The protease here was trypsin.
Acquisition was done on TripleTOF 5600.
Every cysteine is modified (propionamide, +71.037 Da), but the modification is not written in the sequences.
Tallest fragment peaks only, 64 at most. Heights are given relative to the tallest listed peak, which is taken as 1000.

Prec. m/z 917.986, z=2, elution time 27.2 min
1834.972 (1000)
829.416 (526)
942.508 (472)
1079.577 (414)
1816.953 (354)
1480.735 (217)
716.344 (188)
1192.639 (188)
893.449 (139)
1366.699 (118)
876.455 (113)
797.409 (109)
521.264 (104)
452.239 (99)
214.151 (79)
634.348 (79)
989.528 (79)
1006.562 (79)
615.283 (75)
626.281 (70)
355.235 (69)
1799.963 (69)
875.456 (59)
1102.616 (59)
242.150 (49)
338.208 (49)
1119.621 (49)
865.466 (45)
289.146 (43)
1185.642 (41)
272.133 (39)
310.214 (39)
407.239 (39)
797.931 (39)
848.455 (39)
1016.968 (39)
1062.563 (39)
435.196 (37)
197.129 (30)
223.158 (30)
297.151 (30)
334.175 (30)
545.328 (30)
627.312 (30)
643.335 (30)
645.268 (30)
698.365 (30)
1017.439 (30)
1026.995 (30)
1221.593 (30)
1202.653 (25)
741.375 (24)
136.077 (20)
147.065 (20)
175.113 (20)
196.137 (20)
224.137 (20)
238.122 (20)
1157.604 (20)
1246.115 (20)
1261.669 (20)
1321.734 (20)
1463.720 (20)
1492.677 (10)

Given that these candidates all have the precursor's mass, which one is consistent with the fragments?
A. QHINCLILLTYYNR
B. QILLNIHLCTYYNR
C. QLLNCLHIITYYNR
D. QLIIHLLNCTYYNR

C (QLLNCLHIITYYNR). Count the b and y ions that match: 7 for A, 8 for B, 15 for C and 7 for D.

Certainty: confident
Labelled peaks: 615.283: y4, 716.344: y5, 829.416: y6, 942.508: y7, 1079.577: y8, 1192.639: y9, 1366.699: y10, 1480.735: y11, 797.409: y12(2+), 242.150: b2, 355.235: b3, 643.335: b5, 893.449: b7, 1006.562: b8, 1119.621: b9, 272.133: y2-17, 435.196: y3-17, 1463.720: y11-17, 224.137: b2-18, 338.208: b3-17, 875.456: b7-18, 876.455: b7-17, 989.528: b8-17, 1102.616: b9-17, 1202.653: b10-18, 214.151: a2, 1834.972: precursor, 136.077: imm. Y